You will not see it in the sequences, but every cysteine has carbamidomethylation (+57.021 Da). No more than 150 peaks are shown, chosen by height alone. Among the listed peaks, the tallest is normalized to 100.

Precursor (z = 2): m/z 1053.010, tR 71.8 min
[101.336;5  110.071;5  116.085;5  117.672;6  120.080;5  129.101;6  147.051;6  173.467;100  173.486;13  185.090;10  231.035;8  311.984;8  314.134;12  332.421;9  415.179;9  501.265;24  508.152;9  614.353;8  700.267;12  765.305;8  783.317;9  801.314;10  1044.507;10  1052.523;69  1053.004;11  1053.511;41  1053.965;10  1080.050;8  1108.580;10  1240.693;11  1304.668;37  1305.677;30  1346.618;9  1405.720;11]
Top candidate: SPEEGAETPVYLAM[Oxidation]LPEGAK (prob. 90%)
Elemental formula: C92H145N21O33S; Calculated mass: 2104.0034 Da; Intensity explained: 37%; Bond coverage: 7 of 19; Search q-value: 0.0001; Neutral mass: 2104.005 Da
Fragment matches: 129.101 = y1-H2O; 185.090 = b2; 314.134 = b3; 501.265 = y5; 614.353 = y6; 700.267 = b7; 783.317 = b8-H2O; 801.314 = b8; 1044.507 = precursor-NH3++; 1053.004 = precursor++; 1108.580 = y10; 1304.668 = y12; 1305.677 = y12 13C; 1405.720 = y13

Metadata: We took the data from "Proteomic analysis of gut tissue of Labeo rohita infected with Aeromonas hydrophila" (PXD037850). Sample from Labeo rohita. Experimental condition: material: intestine tissue; treatment: vehicle (PBS injection); time: 48 hours post infection. The digesting enzyme was trypsin. Instrument = Orbitrap Fusion; fragmentation = HCD.